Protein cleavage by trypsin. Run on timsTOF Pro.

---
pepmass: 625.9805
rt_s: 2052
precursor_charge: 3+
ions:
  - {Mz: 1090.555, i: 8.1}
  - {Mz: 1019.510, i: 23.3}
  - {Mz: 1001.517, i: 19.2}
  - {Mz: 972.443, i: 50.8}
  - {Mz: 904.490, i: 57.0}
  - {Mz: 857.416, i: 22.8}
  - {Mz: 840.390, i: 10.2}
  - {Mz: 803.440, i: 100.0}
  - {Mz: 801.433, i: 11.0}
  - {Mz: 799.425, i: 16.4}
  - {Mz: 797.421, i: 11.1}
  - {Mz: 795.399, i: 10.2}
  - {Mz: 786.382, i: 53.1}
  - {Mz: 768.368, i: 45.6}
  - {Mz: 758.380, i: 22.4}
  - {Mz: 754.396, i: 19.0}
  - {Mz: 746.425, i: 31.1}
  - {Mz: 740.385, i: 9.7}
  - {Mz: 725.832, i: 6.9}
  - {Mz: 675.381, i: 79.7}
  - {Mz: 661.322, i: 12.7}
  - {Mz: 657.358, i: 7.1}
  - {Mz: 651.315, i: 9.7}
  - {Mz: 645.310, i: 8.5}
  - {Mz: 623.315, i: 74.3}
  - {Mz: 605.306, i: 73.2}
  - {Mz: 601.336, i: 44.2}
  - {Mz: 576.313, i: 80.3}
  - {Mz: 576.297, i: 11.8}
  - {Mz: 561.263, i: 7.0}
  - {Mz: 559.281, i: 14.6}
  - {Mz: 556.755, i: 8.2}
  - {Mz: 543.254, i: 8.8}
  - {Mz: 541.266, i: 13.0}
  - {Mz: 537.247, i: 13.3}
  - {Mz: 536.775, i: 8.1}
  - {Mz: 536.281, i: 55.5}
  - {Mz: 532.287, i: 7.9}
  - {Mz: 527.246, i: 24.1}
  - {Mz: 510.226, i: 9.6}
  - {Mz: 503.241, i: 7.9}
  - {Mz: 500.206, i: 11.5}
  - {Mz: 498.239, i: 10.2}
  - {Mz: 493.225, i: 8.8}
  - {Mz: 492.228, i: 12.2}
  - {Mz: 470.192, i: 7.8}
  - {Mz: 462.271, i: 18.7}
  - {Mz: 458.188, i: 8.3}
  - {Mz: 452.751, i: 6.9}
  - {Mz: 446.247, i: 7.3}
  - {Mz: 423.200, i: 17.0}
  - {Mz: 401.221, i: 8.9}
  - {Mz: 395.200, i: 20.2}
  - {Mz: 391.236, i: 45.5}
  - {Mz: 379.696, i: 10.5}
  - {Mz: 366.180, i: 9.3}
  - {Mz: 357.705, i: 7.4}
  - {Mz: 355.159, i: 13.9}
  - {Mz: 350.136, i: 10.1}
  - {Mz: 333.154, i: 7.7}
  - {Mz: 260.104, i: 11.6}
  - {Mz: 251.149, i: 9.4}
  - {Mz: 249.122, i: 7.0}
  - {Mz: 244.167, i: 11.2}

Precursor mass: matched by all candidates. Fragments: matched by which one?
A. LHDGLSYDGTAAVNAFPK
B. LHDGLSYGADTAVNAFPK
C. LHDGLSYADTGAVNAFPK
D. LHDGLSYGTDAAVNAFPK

Best fit: C

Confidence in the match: almost certain
Annotation: y8 at 803.44, y5 at 576.31, y6 at 675.38, b6 at 623.32, b6-H2O at 605.31, y9 at 904.49, b5 at 536.28, b7 at 786.38, b9 at 972.44, b7-H2O at 768.37, y3 at 391.24, y7 at 746.43, y10 at 1019.51, b8 at 857.42, a7 at 758.38, y10-H2O at 1001.52, y4 at 462.27, b4 at 423.20, y5-NH3 at 559.28, b10^2 at 537.25, y2 at 244.17, internal YAD at 350.14, b2 at 251.15, b3 at 366.18, b11-H2O^2 at 556.76, y11-H2O^2 at 536.78, y11 at 1090.56, internal NAF at 333.15, y9^2 at 452.75